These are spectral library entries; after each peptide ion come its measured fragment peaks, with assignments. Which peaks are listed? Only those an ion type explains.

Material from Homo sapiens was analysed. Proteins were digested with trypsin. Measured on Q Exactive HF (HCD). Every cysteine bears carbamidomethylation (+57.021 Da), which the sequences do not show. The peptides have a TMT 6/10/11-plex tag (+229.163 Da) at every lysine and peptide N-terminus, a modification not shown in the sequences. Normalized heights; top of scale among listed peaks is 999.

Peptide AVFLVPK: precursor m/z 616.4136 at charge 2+
120.081	75	Imm-F
197.128	11	internal VP
219.149	29	internal VF-CO
230.170	665	whole tag
233.165	25	internal FL-CO
247.144	56	internal VF
261.160	31	internal FL
273.212	197	a1
301.207	404	b1
360.227	40	internal VFL
372.281	130	a2
376.275	172	y1
400.276	370	b2
455.318	10	y2-H2O
473.328	999	y2
519.349	78	a3
547.344	545	b3
572.397	108	y3
632.434	69	a4
660.428	502	b4
685.481	36	y4
731.502	37	a5
759.496	190	b5
832.549	44	y5
931.618	13	y6
Est. probability: 99%

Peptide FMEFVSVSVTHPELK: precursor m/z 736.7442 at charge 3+
110.072	999	Imm-H
120.081	349	Imm-F
159.113	99	internal VS-CO
169.097	32	internal VS-H2O
187.108	63	internal VS
199.108	77	internal PE-CO
201.124	39	internal VT
211.119	41	internal TH-CO
227.103	93	internal PE
230.170	601	whole tag
235.119	93	internal HP
239.114	65	internal TH
256.129	78	internal SVS-H2O
261.091	31	internal ME
270.145	23	internal SVT-H2O
274.140	28	internal SVS
288.156	33	internal SVT
349.243	45	a1
358.231	40	y4²⁺
376.276	423	y1
377.238	120	b1
417.756	63	y5-H2O²⁺
489.360	398	y2
508.279	102	b2
600.393	46	y3-H2O
609.327	47	a3
618.403	166	y3
637.322	408	b3
715.455	843	y4
756.395	88	a4
784.390	521	b4
834.504	26	y5-H2O
852.515	31	y5
855.464	63	a5
883.459	311	b5
942.496	22	a6
952.480	228	b6-H2O
953.563	27	y6
970.491	238	b6
1051.549	84	b7-H2O
1069.559	50	b7
1138.581	129	b8-H2O
1156.591	80	b8
1237.651	35	b9-H2O
Est. probability: 99%

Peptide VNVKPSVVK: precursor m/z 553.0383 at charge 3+
230.170	999	whole tag
266.150	19	internal PSV-H2O
284.160	28	internal PSV
301.244	152	a1
329.239	141	b1
376.276	275	y1
415.286	20	a2
443.281	220	b2
450.308	102	b4²⁺
457.334	21	y2-H2O
475.345	154	y2
514.356	107	a3
542.350	209	b3
558.381	26	y6²⁺
571.376	50	internal NVK
574.414	40	y3
591.884	59	b7²⁺
607.915	17	y7²⁺
641.418	59	b8²⁺
643.435	25	y4-H2O
656.424	17	y8-NH3²⁺
661.445	69	y4
664.937	63	y8²⁺
740.488	52	y5-H2O
758.497	524	y5
899.609	42	b4
1115.756	20	y6
Est. probability: 99%

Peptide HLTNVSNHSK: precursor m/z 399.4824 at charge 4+
110.072	999	Imm-H
184.118	151	b1²⁺
186.124	96	internal NV-CO
187.144	21	internal LT-CO
198.087	27	internal TN-H2O
207.088	37	internal HS-H2O
214.119	61	internal NV
215.139	21	internal LT
216.098	103	internal TN
224.114	19	internal NH-CO
225.098	70	internal HS
230.170	954	whole tag
240.660	23	b2²⁺
252.109	26	internal NH
282.179	115	b3-H2O²⁺
291.184	90	b3²⁺
291.681	67	y3-H2O²⁺
300.687	87	y3²⁺
321.130	31	internal SNH-H2O
339.141	20	internal SNH
339.200	129	b4-H2O²⁺
339.234	262	a1
348.205	65	b4²⁺
349.195	25	y4-NH3²⁺
367.229	972	b1
376.276	318	y1
392.219	21	y5-H2O²⁺
392.711	54	y5-NH3²⁺
401.225	32	y5²⁺
445.297	41	y2-H2O
452.318	25	a2
462.305	27	b2-H2O
463.308	661	y2
480.313	153	b2
563.351	37	b3-H2O
581.362	38	b3
582.356	37	y3-H2O
600.367	78	y3
695.405	94	b4
697.384	36	y4-NH3
714.410	20	y4
783.432	23	y5-H2O
784.414	28	y5-NH3
801.442	51	y5
Est. probability: 99%

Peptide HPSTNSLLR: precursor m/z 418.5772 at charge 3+
110.072	186	Imm-H
112.087	40	Imm-R-NH3
157.097	131	internal PS-CO
157.108	14	y1-H2O
158.092	96	y1-NH3
167.081	72	internal PS-H2O
173.128	48	internal SL-CO
174.087	15	internal NS-CO
175.119	376	y1
184.072	12	internal NS-H2O
184.118	101	b1²⁺
185.092	48	internal PS
199.180	29	internal LL-CO
201.123	41	internal SL
202.082	36	internal NS
216.098	35	internal TN
227.175	18	internal LL
230.170	999	whole tag
267.155	100	b3-H2O²⁺
271.176	115	y2-NH3
276.160	41	b3²⁺
285.119	37	internal STN-H2O
288.203	120	y2
297.156	15	internal NSL-H2O
303.130	43	internal STN
315.166	43	internal NSL
339.234	382	a1
367.229	866	b1
384.261	25	y3-NH3
390.162	13	internal STNS
401.287	53	y3
470.308	16	y4-H2O
471.292	14	y4-NH3
488.319	159	y4
533.304	25	b3-H2O
551.314	16	b3
585.335	65	y5-NH3
602.362	166	y5
685.399	20	y6-H2O
686.382	28	y6-NH3
703.409	149	y6
772.431	33	y7-H2O
773.413	36	y7-NH3
790.441	189	y7
887.495	13	y8
Est. probability: 99%

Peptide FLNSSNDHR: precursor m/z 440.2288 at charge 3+
110.072	516	Imm-H
112.087	76	Imm-R-NH3
120.081	87	Imm-F
156.593	67	y2²⁺
157.108	37	y1-H2O
158.093	88	y1-NH3
175.119	492	y1
184.072	36	internal NS-H2O
202.082	24	internal NS
214.106	23	y3²⁺
225.099	20	internal DH-CO
230.170	795	whole tag
253.093	52	internal DH
294.167	107	y2-H2O
295.151	74	y2-NH3
312.178	943	y2
349.243	286	a1
377.239	999	b1
409.194	18	y3-H2O
427.205	36	y3
462.328	135	a2
490.323	491	b2
524.221	35	y4-NH3
541.248	95	y4
576.371	69	a3
604.366	325	b3
611.253	24	y5-NH3
628.280	72	y5
663.403	39	a4
673.388	69	b4-H2O
691.398	49	b4
715.312	47	y6
Est. probability: 99%